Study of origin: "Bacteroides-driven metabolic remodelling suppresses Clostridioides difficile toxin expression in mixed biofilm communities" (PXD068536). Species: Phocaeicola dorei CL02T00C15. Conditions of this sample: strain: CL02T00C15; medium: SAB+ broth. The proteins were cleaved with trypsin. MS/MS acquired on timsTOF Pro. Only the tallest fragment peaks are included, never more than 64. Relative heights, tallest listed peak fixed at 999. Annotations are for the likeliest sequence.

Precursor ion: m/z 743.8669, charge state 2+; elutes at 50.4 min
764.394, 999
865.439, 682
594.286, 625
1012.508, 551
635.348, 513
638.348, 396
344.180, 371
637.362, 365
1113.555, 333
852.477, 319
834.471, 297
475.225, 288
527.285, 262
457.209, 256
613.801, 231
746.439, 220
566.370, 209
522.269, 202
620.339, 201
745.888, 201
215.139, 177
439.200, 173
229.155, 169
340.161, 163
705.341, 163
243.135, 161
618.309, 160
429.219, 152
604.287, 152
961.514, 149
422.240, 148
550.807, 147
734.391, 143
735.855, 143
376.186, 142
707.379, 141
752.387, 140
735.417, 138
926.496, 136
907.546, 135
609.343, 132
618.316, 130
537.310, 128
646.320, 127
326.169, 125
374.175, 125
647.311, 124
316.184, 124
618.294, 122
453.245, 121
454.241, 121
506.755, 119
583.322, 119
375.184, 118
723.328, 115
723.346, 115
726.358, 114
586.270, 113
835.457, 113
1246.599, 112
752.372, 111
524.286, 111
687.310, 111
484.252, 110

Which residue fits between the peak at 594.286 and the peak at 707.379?
The interval measures 113.093 and matches leucine or isoleucine (L/I), residue mass 113.084.

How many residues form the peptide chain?
Number of residues: 14.

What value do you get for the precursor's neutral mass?
Mass (neutral) 1485.719 Da, computed as (m/z − 1.00728) × 2.

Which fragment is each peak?
y(4) (422.240); y(6) (594.286); y(7) (707.379); y(8) (764.394); y(9) (865.439); y(10) (1012.508); y(10)^2 (506.755); y(11) (1113.555); b(2) (243.135); b(3) (374.175); b(4) (475.225); b(6) (723.346); y(12)-H2O^2 (613.801); b(4)-H2O (457.209); b(5)-H2O (604.287); b(6)-H2O (705.341); a(2) (215.139)

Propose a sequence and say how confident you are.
{"EIMTFTGLGDFGAK": "99%"}

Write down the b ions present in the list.
b2, b3, b4 and b6.

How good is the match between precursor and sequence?
A theoretical m/z of 743.8660 puts the error at +1.3 ppm.

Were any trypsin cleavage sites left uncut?
None.